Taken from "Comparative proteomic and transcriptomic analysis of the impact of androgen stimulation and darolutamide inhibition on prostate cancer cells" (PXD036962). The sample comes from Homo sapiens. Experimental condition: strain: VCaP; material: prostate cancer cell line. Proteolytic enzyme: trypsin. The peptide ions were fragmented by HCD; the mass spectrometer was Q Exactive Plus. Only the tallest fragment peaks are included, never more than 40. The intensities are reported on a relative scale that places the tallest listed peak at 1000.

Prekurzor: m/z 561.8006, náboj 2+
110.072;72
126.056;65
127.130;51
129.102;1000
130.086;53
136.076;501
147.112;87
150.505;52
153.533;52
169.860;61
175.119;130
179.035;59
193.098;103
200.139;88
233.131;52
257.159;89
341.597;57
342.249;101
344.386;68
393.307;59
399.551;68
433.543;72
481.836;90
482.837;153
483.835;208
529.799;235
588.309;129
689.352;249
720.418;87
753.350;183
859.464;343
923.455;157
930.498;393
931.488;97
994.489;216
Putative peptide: KAGITSAM[Oxidation]ATR (99%)
Modified residues: oxidation on M8
Formula: C45H83N15O16S
Precursor error: +0.3 ppm
Bond coverage: 5 of 10
Protein: Protein unc-13 homolog B (UNC13B, O14795)
Location: 438-448
Protein's organism: Homo sapiens
Measured neutral mass: 1121.587 Da
Residues the ladder does not order: T5-T10
Peak identities:
110.072;72 <?>
126.056;65 <?>
127.130;51 <?>
129.102;1000 <?>
130.086;53 <?>
136.076;501 <?>
147.112;87 <?>
150.505;52 <?>
153.533;52 <?>
169.860;61 <?>
175.119;130 <y1>
179.035;59 <?>
193.098;103 <?>
200.139;88 <b2>
233.131;52 <?>
257.159;89 <b3>
341.597;57 <?>
342.249;101 <?>
344.386;68 <?>
393.307;59 <?>
399.551;68 <?>
433.543;72 <?>
481.836;90 <?>
482.837;153 <?>
483.835;208 <?>
529.799;235 <prec-CH4SO^2+>
588.309;129 <y6-CH4SO>
689.352;249 <y7-CH4SO>
720.418;87 <?>
753.350;183 <y7>
859.464;343 <?>
923.455;157 <y9>
930.498;393 <y10-CH4SO>
931.488;97 <?>
994.489;216 <y10>